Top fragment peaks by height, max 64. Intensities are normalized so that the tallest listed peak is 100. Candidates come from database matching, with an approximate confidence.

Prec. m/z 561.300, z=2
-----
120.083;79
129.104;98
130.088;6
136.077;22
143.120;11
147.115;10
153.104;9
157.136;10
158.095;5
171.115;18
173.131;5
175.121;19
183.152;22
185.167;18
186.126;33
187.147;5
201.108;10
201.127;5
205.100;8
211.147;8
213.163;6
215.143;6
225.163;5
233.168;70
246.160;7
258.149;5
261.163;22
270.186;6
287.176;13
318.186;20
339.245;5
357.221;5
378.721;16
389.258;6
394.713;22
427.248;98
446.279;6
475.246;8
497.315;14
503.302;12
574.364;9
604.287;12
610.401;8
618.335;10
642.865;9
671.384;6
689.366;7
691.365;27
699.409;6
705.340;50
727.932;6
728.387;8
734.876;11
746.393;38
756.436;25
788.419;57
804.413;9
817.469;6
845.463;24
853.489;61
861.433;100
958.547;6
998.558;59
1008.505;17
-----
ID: LFGVTENWR [firm]
Modified residues: none; Molecular formula: C52H76N14O14; Calculated monoisotopic mass: 1120.5665 Da; Intensity explained: 31%; Backbone bonds with an ion: 7 of 8; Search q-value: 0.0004; Protein's organism: Carnobacterium maltaromaticum
Ion assignments: imm(F) at 120.08, y_1-NH3 at 158.10, y_1 at 175.12, a_2 at 233.17, int. GVT at 258.15, b_2 at 261.16, b_3 at 318.19, y_3 at 475.25, y_4 at 604.29, y_5 at 705.34, y_6 at 804.41, y_7 at 861.43, y_8 at 1008.51

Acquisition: Sample conditions: material: bacterial cells; medium: meat simulation medium; time: exponential growth phase. The protease used was trypsin. Measured on Q Exactive HF-X (HCD).